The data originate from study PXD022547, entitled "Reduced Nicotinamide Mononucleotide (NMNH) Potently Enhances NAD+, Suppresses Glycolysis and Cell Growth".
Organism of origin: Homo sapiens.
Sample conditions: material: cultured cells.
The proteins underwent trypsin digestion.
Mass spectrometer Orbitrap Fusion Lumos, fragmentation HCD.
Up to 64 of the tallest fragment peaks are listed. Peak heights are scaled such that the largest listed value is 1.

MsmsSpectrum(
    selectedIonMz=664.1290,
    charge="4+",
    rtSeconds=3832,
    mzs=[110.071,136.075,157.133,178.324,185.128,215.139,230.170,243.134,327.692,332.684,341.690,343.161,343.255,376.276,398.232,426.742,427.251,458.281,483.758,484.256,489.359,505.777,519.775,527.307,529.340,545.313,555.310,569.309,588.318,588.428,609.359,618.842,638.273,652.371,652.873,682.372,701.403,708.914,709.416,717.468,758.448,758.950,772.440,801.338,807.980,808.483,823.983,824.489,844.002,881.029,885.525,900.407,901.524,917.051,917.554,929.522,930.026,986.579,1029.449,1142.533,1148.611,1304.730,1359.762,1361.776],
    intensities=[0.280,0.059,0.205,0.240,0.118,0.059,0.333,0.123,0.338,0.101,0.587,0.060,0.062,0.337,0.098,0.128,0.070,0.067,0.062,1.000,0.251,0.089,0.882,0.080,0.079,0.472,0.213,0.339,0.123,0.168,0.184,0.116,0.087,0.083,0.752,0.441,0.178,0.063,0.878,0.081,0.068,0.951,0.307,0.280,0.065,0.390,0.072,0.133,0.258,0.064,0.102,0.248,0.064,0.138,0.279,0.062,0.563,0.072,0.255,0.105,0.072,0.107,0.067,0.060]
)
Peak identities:
m/z 110.071: H immonium
m/z 230.170: intact tag
m/z 332.684: b4-18^2
m/z 341.690: b4^2
m/z 343.161: int. GDAV
m/z 376.276: y1
m/z 398.232: b5^2
m/z 426.742: b6^2
m/z 458.281: b2
m/z 484.256: b7^2
m/z 519.775: b8^2
m/z 527.307: b3-18
m/z 529.340: y6^2
m/z 545.313: b3
m/z 569.309: b9^2
m/z 609.359: y7^2
m/z 618.842: b10^2
m/z 652.873: y8^2
m/z 682.372: b4
m/z 709.416: y9^2
m/z 758.950: y10^2
m/z 808.483: y11^2
m/z 844.002: y12^2
m/z 901.524: y13^2
m/z 930.026: y14^2
m/z 1304.730: y8
Candidate: [TMT6plex]-DLSHIGDAVVISC[Carbamidomethyl]AK[TMT6plex]D[Dehydrated]GVK[TMT6plex]
Confidence in the match: strong
Formula: C108[13C]12H200N27[15N]3O34S
Precursor mass error: -0.3 ppm
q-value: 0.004
Species: Homo sapiens
Order taken from the database: D1-L2, A14-V18